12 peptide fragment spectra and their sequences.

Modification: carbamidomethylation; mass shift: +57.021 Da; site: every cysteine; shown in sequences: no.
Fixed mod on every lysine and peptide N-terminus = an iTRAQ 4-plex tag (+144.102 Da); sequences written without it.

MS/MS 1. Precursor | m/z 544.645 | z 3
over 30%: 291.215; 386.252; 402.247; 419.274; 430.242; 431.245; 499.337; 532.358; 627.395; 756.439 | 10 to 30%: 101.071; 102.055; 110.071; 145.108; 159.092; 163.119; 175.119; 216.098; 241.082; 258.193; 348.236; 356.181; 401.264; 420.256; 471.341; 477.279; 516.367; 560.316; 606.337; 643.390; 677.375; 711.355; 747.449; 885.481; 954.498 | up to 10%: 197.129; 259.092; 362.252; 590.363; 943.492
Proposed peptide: LQLQEESQLQK
Conf.: near certain, 99%
Chemical formula: C65[13C]6H122N18[15N]2O23
Share of listed intensity explained: 63%
Fragment ions:
Imm-Q: 101.071
Imm-E: 102.055
cleaved tag: 145.108
internal-SQ: 216.098
internal-EE-H2O: 241.082
b1: 258.193
internal-EE: 259.092
y1: 291.215
b2: 386.252
y2-H2O: 401.264
y2-NH3: 402.247
y2: 419.274
a3: 471.341
b3: 499.337
y3: 532.358
b4: 627.395
y4-NH3: 643.390
y5: 747.449
b5: 756.439
b6: 885.481
b7-H2O: 954.498

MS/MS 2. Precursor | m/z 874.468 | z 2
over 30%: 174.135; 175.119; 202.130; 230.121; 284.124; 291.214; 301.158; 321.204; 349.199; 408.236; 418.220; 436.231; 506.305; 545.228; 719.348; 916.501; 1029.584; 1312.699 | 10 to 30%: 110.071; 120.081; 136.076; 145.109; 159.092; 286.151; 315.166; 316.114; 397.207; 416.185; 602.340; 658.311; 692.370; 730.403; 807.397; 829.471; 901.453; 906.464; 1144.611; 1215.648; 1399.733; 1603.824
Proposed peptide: GFSPADISVQWLQR
Conf.: near certain, 99%
Chemical formula: C77[13C]3H122N21[15N]O22
Share of listed intensity explained: 75%
Fragment ions:
Imm-F: 120.081
cleaved tag: 145.109
Imm-W: 159.092
a1: 174.135
y1: 175.119
b1: 202.130
internal-PAD: 284.124
y2-NH3: 286.151
internal-SVQ: 315.166
a2: 321.204
b2: 349.199
internal-PADI: 397.207
a3: 408.236
b3-H2O: 418.220
b3: 436.231
y4: 602.340
b6: 719.348
y5: 730.403
y6: 829.471
b8-H2O: 901.453
y7: 916.501
y8: 1029.584
y9: 1144.611
y10: 1215.648
y11: 1312.699
y12: 1399.733

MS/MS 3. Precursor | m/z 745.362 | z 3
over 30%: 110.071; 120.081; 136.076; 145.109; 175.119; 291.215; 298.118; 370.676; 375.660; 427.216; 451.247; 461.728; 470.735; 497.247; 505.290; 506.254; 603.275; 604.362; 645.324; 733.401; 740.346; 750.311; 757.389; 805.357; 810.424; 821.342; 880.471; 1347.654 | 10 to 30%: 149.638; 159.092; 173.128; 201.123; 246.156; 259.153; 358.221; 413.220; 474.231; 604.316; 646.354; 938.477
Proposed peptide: EEAEM[Oxidation]AISQFQQEIQHR
Conf.: very likely, 90%
Chemical formula: C91[13C]3H148N27[15N]O33S
Share of listed intensity explained: 29%
Fragment ions:
Imm-H: 110.071
Imm-F: 120.081
cleaved tag: 145.109
y1: 175.119
a1: 246.156
b3: 474.231
b4: 603.275
b5: 750.311
y6: 810.424
b6: 821.342
y7: 938.477

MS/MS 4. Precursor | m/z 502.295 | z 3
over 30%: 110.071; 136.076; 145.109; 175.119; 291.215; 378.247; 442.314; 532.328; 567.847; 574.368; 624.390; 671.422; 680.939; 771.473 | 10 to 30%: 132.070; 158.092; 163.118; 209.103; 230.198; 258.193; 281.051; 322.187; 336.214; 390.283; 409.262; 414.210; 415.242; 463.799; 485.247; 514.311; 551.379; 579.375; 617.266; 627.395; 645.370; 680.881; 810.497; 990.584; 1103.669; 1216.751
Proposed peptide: AAQYRPLTVSVR
Conf.: very likely, 90%
Chemical formula: C64[13C]3H113N20[15N]O18
Share of listed intensity explained: 19%
Fragment ions:
Imm-Y: 136.076
cleaved tag: 145.109
y1-NH3: 158.092
y1: 175.119
b3: 415.242
y11^2: 645.370
y7: 771.473

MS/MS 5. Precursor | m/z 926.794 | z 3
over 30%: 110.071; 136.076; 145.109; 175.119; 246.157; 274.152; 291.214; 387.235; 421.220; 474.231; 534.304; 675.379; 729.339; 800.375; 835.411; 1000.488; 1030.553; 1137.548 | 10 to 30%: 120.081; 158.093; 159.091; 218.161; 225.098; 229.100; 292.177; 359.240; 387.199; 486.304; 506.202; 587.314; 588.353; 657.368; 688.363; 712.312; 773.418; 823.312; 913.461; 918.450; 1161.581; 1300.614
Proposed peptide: ITTQSPLNQSSMNAMGSLSVLSPDR
Conf.: very likely, 90%
Chemical formula: C112[13C]3H196N33[15N]O41S2
Share of listed intensity explained: 29%
Fragment ions:
cleaved tag: 145.109
y1-NH3: 158.093
y1: 175.119
b2: 359.240
y3: 387.199
y4: 474.231
y5: 587.314
b4: 588.353
b5-H2O: 657.368
b5: 675.379
y7: 773.418
y10: 1030.553

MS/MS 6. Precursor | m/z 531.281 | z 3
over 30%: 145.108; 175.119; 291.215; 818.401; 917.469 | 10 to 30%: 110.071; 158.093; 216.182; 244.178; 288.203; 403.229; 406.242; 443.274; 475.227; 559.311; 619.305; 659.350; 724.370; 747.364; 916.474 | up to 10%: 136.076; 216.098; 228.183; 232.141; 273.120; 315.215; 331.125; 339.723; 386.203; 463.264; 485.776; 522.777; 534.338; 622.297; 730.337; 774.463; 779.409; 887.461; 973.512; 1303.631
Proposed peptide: SQDFYEKDK
Conf.: near certain, 99%
Chemical formula: C63[13C]9H110N15[15N]3O22
Share of listed intensity explained: 26%
Fragment ions:
Imm-Y: 136.076
cleaved tag: 145.108
b1: 232.141
y1: 291.215
y3^2: 339.723
y2: 406.242
b3: 475.227
y5^2: 485.776
y6^2: 559.311
b4: 622.297

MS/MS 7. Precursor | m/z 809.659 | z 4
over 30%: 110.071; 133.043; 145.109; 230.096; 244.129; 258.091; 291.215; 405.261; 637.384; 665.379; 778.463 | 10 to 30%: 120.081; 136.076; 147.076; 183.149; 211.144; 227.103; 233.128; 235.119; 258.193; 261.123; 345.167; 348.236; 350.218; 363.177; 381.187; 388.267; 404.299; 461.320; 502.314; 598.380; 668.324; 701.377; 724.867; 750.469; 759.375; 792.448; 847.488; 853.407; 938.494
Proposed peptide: LFPYLCPCLNDGGENKEPLHIVHPQ
Conf.: very likely, 90%
Chemical formula: C140[13C]6H223N37[15N]2O40S2
Share of listed intensity explained: 78%
Fragment ions:
Imm-H: 110.071
Imm-F: 120.081
Imm-C(cam): 133.043
Imm-Y: 136.076
cleaved tag: 145.109
y1: 147.076
internal-PL-CO: 183.149
internal-PL: 211.144
y2-NH3: 227.103
internal-CP-CO: 230.096
internal-PY-CO: 233.128
internal-HP: 235.119
y2: 244.129
internal-CP: 258.091
b1: 258.193
internal-PY: 261.123
internal-HIV: 350.218
y3-H2O: 363.177
y3: 381.187
b2: 405.261
b3: 502.314
a4: 637.384
b4: 665.379
a5: 750.469
b5: 778.463
b6: 938.494

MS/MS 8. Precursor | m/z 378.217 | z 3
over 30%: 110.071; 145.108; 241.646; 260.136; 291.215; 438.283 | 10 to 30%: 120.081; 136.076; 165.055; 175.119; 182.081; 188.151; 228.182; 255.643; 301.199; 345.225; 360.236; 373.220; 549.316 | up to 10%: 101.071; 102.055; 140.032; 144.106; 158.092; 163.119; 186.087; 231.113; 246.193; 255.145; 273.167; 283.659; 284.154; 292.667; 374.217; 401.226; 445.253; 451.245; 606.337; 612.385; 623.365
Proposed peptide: DIHGQFK
Conf.: near certain, 99%
Chemical formula: C46[13C]6H81N13[15N]2O13
Share of listed intensity explained: 62%
Fragment ions:
Imm-Q: 101.071
Imm-H: 110.071
Imm-F: 120.081
cleaved tag: 145.108
internal-GQ-CO: 158.092
internal-GQ: 186.087
b3^2: 255.643
b1: 260.136
b4^2: 284.154
y1: 291.215
a2: 345.225
b2: 373.220
y2: 438.283
y3-NH3: 549.316
y4-NH3: 606.337
y4: 623.365

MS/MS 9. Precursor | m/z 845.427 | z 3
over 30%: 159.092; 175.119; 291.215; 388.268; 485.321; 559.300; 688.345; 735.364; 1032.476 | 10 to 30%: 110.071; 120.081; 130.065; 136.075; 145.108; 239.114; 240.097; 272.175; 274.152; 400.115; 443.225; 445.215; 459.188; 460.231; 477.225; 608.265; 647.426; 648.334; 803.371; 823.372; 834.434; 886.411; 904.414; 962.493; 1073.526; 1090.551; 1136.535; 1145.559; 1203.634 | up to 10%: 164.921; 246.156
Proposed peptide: EWVEDTQLWIQQVSSTPSTR
Conf.: near certain, 99%
Chemical formula: C109[13C]3H172N29[15N]O37
Share of listed intensity explained: 64%
Fragment ions:
cleaved tag: 145.108
Imm-W: 159.092
y1: 175.119
a1: 246.156
b1: 274.152
y4-NH3: 443.225
b2: 460.231
b3: 559.300
y6: 648.334
b4: 688.345
y7: 735.364
b5: 803.371
y8: 834.434
b6-H2O: 886.411
b6: 904.414
y9: 962.493
b7: 1032.476
y10-NH3: 1073.526
y10: 1090.551
b8: 1145.559
y11: 1203.634

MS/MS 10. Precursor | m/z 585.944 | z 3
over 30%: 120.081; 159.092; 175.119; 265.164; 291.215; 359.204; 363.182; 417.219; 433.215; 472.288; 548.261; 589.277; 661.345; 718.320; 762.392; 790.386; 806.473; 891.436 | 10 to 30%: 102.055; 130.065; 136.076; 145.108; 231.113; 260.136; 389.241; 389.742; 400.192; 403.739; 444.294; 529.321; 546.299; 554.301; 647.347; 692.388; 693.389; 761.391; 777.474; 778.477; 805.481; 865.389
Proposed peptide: MSPEEFTEIMNQR
Conf.: near certain, 99%
Chemical formula: C71[13C]3H118N19[15N]O25S2
Share of listed intensity explained: 48%
Fragment ions:
Imm-E: 102.055
Imm-F: 120.081
cleaved tag: 145.108
y1: 175.119
b2: 363.182
y3-NH3: 400.192
y3: 417.219
y4: 548.261
b4: 589.277
y5: 661.345
b5: 718.320
y6: 790.386
b6: 865.389
y7: 891.436

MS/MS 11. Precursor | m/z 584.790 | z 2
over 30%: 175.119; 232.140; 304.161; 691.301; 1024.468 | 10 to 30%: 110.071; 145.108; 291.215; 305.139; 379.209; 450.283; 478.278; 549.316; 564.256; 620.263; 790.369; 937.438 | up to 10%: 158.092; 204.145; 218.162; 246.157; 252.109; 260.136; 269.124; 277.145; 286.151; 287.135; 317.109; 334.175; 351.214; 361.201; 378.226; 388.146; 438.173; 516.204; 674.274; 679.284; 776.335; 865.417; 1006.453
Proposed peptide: SFVASNDER
Conf.: near certain, 99%
Chemical formula: C46[13C]3H77N14[15N]O18
Share of listed intensity explained: 67%
Fragment ions:
cleaved tag: 145.108
y1-NH3: 158.092
y1: 175.119
a1: 204.145
b1: 232.140
y2-H2O: 286.151
y2-NH3: 287.135
y2: 304.161
internal-SND: 317.109
a2: 351.214
b2-H2O: 361.201
b2: 379.209
internal-ASND: 388.146
a3: 450.283
b3: 478.278
y4-NH3: 516.204
b4: 549.316
y5: 620.263
y6-NH3: 674.274
y6: 691.301
y7: 790.369
b7: 865.417
y8: 937.438

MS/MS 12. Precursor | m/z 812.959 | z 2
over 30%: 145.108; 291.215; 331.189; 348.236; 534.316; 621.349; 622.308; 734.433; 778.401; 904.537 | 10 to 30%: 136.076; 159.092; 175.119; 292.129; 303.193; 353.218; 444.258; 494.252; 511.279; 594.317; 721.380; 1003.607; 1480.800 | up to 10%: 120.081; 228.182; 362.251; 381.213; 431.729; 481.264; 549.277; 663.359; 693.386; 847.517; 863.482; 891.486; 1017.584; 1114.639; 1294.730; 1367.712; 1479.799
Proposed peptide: WYQVGIISWGK
Conf.: near certain, 99%
Chemical formula: C74[13C]6H117N17[15N]2O17
Share of listed intensity explained: 84%
Fragment ions:
Imm-Y: 136.076
cleaved tag: 145.108
Imm-W: 159.092
y1: 291.215
internal-YQ: 292.129
a1: 303.193
b1: 331.189
y2: 348.236
y7-NH3^2: 444.258
b2: 494.252
y3: 534.316
a3: 594.317
y4: 621.349
b3: 622.308
a4: 693.386
b4: 721.380
y5: 734.433
b5: 778.401
y6: 847.517
b6: 891.486
y7: 904.537
y8: 1003.607
y9-NH3: 1114.639
y10: 1294.730

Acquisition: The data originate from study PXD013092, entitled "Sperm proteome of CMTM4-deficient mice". The sample is from Mus musculus. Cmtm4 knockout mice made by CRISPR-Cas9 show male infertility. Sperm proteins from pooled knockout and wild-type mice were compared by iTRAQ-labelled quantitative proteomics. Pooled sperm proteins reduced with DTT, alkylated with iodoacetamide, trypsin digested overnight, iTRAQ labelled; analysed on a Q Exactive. Experimental condition: material: sperm; itraq mix: Cmtm4 knockout and wild type. Digestion: trypsin. Tandem mass spectra were obtained on Q Exactive.